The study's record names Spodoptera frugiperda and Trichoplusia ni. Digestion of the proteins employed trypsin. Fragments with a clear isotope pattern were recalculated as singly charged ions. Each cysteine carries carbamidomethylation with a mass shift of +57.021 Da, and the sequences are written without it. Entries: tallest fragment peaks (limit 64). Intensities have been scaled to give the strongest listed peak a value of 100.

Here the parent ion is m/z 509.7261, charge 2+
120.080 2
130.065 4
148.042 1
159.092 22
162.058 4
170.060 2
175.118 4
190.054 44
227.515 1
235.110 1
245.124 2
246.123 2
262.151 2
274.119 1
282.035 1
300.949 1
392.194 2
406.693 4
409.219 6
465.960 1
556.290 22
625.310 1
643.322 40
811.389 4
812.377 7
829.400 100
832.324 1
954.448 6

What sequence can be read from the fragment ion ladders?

The 2+ precursor at m/z 509.7261 corresponds to a neutral mass of 1017.438 Da.

y ions in order from the C-terminus, measured from water plus a proton (19.018):
y1 175.118: +156.100 = R
y2 262.151: +87.033 = S
y3 409.219: +147.068 = F
y4 556.290: +147.071 = F
y5 643.322: +87.032 = S
y6 829.400: +186.078 = W
Subtracting the last y ion from MH+: 189.04 = M(+15.99) with the terminal +42.01

The peptide comes out as [+42.0106]-M[+15.9949]WSFFSR, calculated mass 1017.438 Da.

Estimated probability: 99%
Annotation: 829.400 y6, 190.054 b1, 643.322 y5, 159.092 immonium W, 556.290 y4, 812.377 y6-17, 409.219 y3, 162.058 a1, 406.693 y6-17^2+, 175.118 y1, 811.389 y6-18, 262.151 y2, 246.123 int(WS-28), 120.080 immonium F, 245.124 y2-17, 392.194 y3-17, 625.310 y5-18, 274.119 int(WS), 235.110 int(SF)